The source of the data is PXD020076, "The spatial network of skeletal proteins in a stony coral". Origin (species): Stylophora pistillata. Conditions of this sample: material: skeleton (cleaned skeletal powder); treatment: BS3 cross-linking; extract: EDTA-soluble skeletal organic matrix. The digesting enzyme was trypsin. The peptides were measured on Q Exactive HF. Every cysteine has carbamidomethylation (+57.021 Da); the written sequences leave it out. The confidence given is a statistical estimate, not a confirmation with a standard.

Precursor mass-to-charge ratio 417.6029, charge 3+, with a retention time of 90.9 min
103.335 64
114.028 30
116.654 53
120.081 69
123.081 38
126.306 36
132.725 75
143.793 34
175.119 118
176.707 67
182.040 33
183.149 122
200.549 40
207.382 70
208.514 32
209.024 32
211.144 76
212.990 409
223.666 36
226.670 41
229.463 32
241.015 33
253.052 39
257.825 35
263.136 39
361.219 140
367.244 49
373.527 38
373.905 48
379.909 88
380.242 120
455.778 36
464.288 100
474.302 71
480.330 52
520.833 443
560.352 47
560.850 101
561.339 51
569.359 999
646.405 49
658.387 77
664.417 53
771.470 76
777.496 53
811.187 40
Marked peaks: y1 +R 175.12, y3 +SV 361.22, y4 +L 474.30, y5 +S 561.34, y6 +P 658.39, y7 +L 771.47, y8^2 +R 464.29, y9^2 +I 520.83, y10^2 +P 569.36, y10^3 379.91, b2 +LP 211.14, b4 +IR 480.33, b7 +LPS 777.50, y8-NH3^2 455.78, y10-H2O^2 560.35, y10-NH3^2 560.85, a2 183.15, internal PIR 367.24, internal PIRLPS 664.42, y10^3 isotope 380.24
Best match: LPIRLPSLSVR
Confidence: secure
PTMs: none
Mass error: -0.1 ppm
Share of listed intensity explained: 66%
Source protein: Polycystic kidney disease protein 1-like 1 (PKD1L1, A0A2B4SPA5)
Species: Stylophora pistillata
Precursor neutral mass: 1249.787 Da